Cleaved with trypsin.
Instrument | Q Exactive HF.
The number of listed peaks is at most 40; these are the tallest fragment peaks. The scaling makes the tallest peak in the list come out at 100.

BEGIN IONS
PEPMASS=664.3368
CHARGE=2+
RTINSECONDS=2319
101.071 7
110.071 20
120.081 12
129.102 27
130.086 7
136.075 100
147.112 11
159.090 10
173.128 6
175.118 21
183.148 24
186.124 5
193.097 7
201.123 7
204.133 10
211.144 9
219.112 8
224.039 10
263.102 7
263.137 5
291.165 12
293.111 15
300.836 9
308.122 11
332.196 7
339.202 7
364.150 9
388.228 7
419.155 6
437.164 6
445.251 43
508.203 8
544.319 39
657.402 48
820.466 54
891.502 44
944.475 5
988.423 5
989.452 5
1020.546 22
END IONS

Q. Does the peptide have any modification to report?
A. Modifications to report: none.

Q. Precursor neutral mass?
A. Neutral mass = 2 × (m/z − 1.00728) = 1326.659 Da.

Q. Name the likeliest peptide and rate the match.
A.
1. SGYEAYLVGGGVR: 0.99

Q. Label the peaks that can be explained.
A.
imm Y	136.08
y1	175.12
YE internal	293.11
b3	308.12
YEA internal	364.15
y4	388.23
b4-H2O	419.16
b4	437.16
y5	445.25
b5	508.20
y6	544.32
y7	657.40
y8	820.47
y9	891.50
y10	1020.55

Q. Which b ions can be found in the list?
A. b3, b4 and b5.

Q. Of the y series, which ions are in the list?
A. y1, y4, y5, y6, y7, y8, y9 and y10.

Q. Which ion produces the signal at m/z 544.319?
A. m/z 544.319 is due to y6, that is, the last 6 residues (VGGGVR), charge 1+.